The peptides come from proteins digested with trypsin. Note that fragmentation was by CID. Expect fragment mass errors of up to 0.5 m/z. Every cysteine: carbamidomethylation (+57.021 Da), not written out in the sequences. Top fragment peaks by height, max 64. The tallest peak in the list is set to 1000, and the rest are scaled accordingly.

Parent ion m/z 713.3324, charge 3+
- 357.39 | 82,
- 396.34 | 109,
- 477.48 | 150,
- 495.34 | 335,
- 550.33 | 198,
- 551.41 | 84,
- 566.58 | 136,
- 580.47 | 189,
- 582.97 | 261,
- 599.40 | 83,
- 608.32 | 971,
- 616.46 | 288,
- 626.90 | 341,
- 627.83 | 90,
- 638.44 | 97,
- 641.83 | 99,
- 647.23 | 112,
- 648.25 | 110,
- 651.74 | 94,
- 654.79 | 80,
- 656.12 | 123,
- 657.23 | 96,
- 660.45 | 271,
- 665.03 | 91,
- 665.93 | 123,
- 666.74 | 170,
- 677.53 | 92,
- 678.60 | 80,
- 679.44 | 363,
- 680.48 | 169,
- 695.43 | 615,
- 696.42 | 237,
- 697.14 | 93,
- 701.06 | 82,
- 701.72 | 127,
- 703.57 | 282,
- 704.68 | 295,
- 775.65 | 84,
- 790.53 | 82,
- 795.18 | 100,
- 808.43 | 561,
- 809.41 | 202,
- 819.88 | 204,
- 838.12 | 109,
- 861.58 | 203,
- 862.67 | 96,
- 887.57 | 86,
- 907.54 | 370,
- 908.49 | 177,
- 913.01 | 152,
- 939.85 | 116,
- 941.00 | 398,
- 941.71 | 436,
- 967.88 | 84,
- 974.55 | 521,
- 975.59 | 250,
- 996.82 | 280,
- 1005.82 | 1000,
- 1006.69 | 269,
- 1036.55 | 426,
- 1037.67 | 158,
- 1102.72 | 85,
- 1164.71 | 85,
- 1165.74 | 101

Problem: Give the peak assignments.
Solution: [(550.33, "y5"), (679.44, "y6 +E"), (808.43, "y7 +E"), (907.54, "y8 +V"), (1036.55, "y9 +E"), (1164.71, "y10 +K"), (582.97, "y10²⁺"), (941.00, "y17²⁺"), (1005.82, "y18²⁺ +E"), (703.57, "b6"), (861.58, "b8 +SA"), (974.55, "b9 +I"), (1102.72, "b10 +K"), (616.46, "b11²⁺ +E"), (795.18, "b14²⁺ +VEE"), (665.93, "b12²⁺ or y12-H2O²⁺"), (790.53, "b7 or y7-H2O"), (551.41, "y5 M+1"), (680.48, "y6 M+1"), (809.41, "y7 M+1"), (862.67, "b8 M+1"), (908.49, "y8 M+1"), (975.59, "b9 M+1"), (1037.67, "y9 M+1")]

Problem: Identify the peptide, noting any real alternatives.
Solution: KEGWSDSAIKEVEECGASR (99%)

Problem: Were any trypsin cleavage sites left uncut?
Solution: It contains 2, located after K1 and K10.